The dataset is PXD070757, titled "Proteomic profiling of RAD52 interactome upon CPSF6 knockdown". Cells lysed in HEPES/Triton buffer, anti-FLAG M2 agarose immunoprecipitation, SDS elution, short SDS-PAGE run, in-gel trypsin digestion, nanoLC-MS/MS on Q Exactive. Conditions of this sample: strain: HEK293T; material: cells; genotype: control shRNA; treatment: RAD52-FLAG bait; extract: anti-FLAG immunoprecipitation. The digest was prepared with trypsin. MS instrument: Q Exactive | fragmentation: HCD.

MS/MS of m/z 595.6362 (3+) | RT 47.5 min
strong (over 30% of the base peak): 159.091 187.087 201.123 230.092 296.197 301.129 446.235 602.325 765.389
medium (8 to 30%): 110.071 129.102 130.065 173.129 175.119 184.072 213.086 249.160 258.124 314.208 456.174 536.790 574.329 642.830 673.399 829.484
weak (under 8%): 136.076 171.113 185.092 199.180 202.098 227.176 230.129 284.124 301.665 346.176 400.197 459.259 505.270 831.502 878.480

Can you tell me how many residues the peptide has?
The peptide is 17 residues long.

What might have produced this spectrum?
(+43.01)-WAVTPDAGDGVVKPSSR, 0.85

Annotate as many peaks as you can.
[(159.091, "immonium W"), (175.119, "y1"), (202.098, "a1"), (230.092, "b1"), (284.124, "internal PDA"), (301.129, "b2"), (400.197, "b3"), (446.235, "y4"), (456.174, "internal PDAGD"), (536.790, "y11(2+)"), (574.329, "y5"), (642.830, "y13(2+)"), (673.399, "y6"), (829.484, "y8")]

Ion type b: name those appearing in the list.
b1, b2 and b3.